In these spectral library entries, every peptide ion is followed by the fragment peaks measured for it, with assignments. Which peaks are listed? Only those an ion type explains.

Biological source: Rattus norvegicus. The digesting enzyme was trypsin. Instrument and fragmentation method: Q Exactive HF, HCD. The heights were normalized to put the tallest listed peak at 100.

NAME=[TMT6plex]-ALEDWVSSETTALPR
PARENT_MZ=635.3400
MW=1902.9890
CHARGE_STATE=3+
M/Z & Intensity % & Ion \\
102.055 & 11 & imm. E \\
159.092 & 73 & imm. W \\
175.119 & 21 & y1 \\
230.170 & 48 & tag ion \\
272.172 & 23 & y2 \\
456.293 & 15 & y4 \\
543.333 & 14 & b3 \\
557.343 & 18 & y5 \\
658.367 & 100 & b4 \\
787.428 & 11 & y7 \\
844.440 & 69 & b5 \\
874.462 & 22 & y8 \\
943.507 & 21 & b6 \\
961.493 & 57 & y9 \\
Probability correct: 99%